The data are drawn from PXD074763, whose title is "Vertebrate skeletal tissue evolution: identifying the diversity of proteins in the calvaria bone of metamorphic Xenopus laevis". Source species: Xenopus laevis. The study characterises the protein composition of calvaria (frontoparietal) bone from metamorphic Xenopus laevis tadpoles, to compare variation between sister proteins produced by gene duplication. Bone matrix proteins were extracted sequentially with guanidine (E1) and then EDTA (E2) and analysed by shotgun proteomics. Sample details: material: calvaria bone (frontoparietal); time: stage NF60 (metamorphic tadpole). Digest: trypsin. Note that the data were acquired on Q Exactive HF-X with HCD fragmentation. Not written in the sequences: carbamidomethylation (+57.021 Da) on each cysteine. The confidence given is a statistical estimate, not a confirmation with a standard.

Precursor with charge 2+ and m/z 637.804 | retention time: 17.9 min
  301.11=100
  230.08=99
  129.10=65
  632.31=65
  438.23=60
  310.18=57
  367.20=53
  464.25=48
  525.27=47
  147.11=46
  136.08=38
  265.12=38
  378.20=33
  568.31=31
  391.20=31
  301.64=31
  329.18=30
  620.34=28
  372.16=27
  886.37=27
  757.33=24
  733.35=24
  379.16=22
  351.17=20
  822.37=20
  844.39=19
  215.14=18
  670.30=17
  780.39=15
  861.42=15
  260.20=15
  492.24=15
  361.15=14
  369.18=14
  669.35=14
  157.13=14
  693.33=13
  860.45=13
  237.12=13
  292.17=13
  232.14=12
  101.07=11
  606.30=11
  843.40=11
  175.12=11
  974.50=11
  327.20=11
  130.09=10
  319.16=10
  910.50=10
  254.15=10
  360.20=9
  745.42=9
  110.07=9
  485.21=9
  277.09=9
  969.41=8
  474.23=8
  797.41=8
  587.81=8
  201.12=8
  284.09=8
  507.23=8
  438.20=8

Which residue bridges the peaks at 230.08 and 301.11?
The distance between the peaks is 71.03, which fits the residue mass of alanine (A), 71.04.

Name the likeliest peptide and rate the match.
DNAIQTPGSPM[+15.9949]K
ID confidence: 0.99

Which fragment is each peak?
Q immonium (101.07) | y1-H2O (129.10) | y1-NH3 (130.09) | y1 (147.11) | b2 (230.08) | b3-NH3 (284.09) | b3 (301.11) | y3-CH4SO (327.20) | y3 (391.20) | y6-CH4SO (568.31) | y6 (632.31) | y7-CH4SO (669.35) | y7 (733.35) | y8-CH4SO (797.41) | y8-H2O (843.40) | y8-NH3 (844.39) | y8 (861.42) | y9-CH4SO (910.50) | y9 (974.50)
Probably mixed in: ELM[+15.9949]ESYM[+15.9949]QGR, charge 2, m/z 638.27; its peaks: y1 (175.12) | y2 (232.14) | y3 (360.20) | y4 (507.23) | y5 (670.30) | y6 (757.33) | y7 (886.37)